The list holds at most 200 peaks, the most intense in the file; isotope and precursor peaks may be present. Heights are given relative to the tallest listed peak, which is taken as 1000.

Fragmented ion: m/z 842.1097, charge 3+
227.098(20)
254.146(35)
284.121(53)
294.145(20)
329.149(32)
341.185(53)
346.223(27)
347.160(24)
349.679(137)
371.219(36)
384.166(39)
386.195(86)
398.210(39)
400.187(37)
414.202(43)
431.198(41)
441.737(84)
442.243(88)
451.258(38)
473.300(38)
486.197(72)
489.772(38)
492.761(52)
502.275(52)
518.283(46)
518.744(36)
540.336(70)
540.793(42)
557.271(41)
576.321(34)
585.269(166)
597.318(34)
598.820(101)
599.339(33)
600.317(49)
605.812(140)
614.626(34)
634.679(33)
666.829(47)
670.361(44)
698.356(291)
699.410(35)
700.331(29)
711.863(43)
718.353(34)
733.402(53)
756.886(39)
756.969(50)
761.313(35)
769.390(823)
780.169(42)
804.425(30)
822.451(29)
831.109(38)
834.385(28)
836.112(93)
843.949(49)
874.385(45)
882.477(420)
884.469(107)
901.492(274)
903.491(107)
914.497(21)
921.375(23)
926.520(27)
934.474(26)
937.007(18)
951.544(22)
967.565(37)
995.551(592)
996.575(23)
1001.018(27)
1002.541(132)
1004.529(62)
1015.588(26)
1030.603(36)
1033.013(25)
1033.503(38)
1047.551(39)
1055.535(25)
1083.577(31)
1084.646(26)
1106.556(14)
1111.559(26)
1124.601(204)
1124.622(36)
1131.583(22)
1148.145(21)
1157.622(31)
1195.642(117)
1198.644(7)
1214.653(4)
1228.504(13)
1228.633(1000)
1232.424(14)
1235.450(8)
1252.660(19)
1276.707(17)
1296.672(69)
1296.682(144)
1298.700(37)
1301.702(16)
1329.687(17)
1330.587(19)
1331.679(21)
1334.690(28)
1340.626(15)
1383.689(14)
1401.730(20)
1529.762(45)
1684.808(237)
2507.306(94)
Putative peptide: M[Oxidation]GVE[Dehydrated]AVIALLEATPETPAC[Carbamidomethyl]VVSLR (highly likely)
Modified residues: oxidation on M1, dehydration on E4 and carbamidomethylation on C19
Chemical formula: C110H186N28O35S2
Precursor mass error: -0.2 ppm
Species: Mus musculus
Neutral mass: 2523.307 Da
Stretches of unproven order: M1-A5, P17-A18, C19-R24
Interpreted peaks:
- y8-H2O²⁺, 442.243
- b5, 486.197
- y9-H2O²⁺, 492.761
- a6, 557.271
- b6, 585.269
- y11-H2O²⁺, 605.812
- a7, 670.361
- b7, 698.356
- y6, 733.402
- b8, 769.390
- prec-H2O³⁺, 836.112
- b9, 882.477
- y8-NH3, 884.469
- y8, 901.492
- a10, 967.565
- b10, 995.551
- y9, 1002.541
- b11, 1124.601
- y10, 1131.583
- b12, 1195.642
- y11, 1228.633
- b13, 1296.682
- y12, 1329.687
- y13-NH3, 1383.689
- y14, 1529.762

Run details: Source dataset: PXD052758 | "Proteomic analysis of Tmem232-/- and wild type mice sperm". Source species: Mus musculus. Experimental condition: material: sperm from caudal epididymis; time: 8 weeks old; multiplexed genotypes: Tmem232 knockout and wild type. Peptides were produced with trypsin as the protease. Spectra were acquired on timsTOF Pro. Peaks come from MaxQuant's processed lists, in which most multiply charged fragments are given as 1+.